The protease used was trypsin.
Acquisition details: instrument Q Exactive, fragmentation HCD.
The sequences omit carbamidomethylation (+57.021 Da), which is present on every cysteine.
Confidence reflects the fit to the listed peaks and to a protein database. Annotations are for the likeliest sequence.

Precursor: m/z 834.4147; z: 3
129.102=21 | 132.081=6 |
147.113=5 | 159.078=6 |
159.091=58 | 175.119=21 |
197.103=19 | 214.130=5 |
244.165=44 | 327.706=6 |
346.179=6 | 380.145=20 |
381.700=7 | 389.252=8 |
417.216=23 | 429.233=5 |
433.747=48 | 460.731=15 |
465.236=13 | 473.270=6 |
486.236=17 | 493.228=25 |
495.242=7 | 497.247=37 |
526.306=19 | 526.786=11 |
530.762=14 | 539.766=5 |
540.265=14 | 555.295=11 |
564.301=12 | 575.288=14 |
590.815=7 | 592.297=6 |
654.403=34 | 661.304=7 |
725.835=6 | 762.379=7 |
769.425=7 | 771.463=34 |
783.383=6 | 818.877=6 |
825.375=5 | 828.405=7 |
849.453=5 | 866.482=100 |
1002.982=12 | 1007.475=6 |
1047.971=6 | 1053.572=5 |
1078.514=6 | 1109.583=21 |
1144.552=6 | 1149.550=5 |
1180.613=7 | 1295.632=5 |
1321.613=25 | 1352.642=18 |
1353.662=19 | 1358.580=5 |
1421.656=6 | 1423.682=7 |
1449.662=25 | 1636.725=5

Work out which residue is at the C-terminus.
Arginine (R).

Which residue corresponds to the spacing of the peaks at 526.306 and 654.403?
Between the peaks lies a gap of 128.097, matching lysine (K), for which the residue mass is 128.095.

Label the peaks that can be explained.
175.119  y1
389.252  y3
526.306  y4
654.403  y5
327.706  y5^2+
769.425  y6
866.482  y7
433.747  y7^2+
526.786  y8^2+
1109.583  y9
555.295  y9^2+
1180.613  y10
590.815  y10^2+
1295.632  y11
1423.682  y13
1002.982  y20^2+
1144.552  y23^2+
214.130  b2
497.247  b5
346.179  b7^2+
762.379  b8
381.700  b8^2+
417.216  b9^2+
460.731  b10^2+
1007.475  b11
1078.514  b12
539.766  b12^2+
1149.550  b13
575.288  b13^2+
1321.613  b15
661.304  b15^2+
1449.662  b17
849.453  y7-NH3
197.103  b2-NH3
495.242  b11-H2O^2+
530.762  b12-H2O^2+
1047.971  b22-H2O^2+
828.405  precursor-H2O^3+
159.078  int. AS
159.091  W immonium

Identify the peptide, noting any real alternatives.
GRPGEPPAASSAAGDAGWPN[+0.9840]KHTLR
Reliability: 98%

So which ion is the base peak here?
The peak at m/z 866.482 belongs to y7, i.e. the last 7 residues (PNKHTLR), charge 1+.

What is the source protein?
Extracellular serine/threonine protein kinase FAM20C (FAM20C, Q8IXL6), residues 65 to 89.

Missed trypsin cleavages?
1, C-terminal to K21.

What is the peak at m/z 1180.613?
m/z 1180.613: y10, the last 10 residues (AGWPNKHTLR), charge 1+.